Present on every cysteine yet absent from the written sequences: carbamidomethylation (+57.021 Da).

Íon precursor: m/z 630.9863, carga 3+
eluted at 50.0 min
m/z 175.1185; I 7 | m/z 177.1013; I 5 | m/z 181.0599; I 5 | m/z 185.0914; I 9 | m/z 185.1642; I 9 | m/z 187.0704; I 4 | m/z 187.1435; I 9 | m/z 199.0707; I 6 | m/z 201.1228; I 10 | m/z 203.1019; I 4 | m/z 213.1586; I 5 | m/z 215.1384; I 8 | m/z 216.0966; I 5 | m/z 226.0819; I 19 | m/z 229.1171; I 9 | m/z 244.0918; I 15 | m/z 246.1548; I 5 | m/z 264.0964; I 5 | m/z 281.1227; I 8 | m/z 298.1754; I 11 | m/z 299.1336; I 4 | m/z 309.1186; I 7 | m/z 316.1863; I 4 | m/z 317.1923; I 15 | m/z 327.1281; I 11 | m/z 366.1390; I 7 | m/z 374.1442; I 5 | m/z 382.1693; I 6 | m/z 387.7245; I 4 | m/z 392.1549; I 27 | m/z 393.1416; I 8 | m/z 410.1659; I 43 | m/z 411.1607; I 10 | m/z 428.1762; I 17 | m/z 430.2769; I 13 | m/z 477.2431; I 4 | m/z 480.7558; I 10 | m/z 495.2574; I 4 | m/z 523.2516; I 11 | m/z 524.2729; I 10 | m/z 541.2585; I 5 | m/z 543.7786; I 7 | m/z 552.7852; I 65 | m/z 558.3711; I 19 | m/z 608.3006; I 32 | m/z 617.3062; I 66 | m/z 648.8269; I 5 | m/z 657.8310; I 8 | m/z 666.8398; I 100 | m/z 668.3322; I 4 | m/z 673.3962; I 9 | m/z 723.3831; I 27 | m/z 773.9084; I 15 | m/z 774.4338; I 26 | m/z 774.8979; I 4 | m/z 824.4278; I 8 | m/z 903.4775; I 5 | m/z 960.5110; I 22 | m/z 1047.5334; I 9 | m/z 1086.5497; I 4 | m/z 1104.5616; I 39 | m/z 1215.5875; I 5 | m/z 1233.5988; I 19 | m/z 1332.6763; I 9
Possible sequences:
1. ENTTIVEGSGETDKIAAR, probability 99%
Mods: none
Molecular formula: C77H131N23O32
Theoretical neutral mass: 1889.9330 Da
Error: +2.1 ppm
Explained intensity: 77%
Cleavages seen: 16 of 17
Protein: Chaperonin GroEL (groEL, A0ABM5LTA9)
Location: 326-343
Protein's organism: Bacillus atrophaeus
Neutral mass: 1889.937 Da
Ion assignments: 175.1185 (y1), 185.0914 (internal TT-H2O), 185.1642 (internal IV-CO), 187.0704 (internal EG), 187.1435 (internal TI-CO), 201.1228 (internal VE-CO), 203.1019 (internal TT), 213.1586 (internal IV), 215.1384 (internal TI), 216.0966 (a2), 226.0819 (b2-H2O), 229.1171 (internal VE), 244.0918 (b2), 246.1548 (y2), 298.1754 (internal TTI-H2O), 316.1863 (internal TTI), 317.1923 (y3), 327.1281 (b3-H2O), 387.7245 (y7++), 428.1762 (b4-H2O), 430.2769 (y4), 480.7558 (y9++), 524.2729 (y10++), 541.2585 (b5-H2O), 543.7786 (y11-H2O++), 552.7852 (y11++), 558.3711 (y5), 608.3006 (y12-H2O++), 617.3062 (y12++), 657.8310 (y13-H2O++), 666.8398 (y13++), 673.3962 (y6), 723.3831 (y14++), 773.9084 (y15++), 824.4278 (y16++), 903.4775 (y8), 960.5110 (y9), 1047.5334 (y10), 1086.5497 (y11-H2O), 1104.5616 (y11), 1215.5875 (y12-H2O), 1233.5988 (y12), 1332.6763 (y13)

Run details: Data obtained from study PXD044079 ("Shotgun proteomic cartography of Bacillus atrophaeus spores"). The sample was taken from Bacillus atrophaeus ATCC 9372. Experimental condition: strain: ATCC 9372; material: spores; extract: SDS-PAGE single band, trypsin digest. Digestion protease: trypsin. Instrument = Q Exactive HF.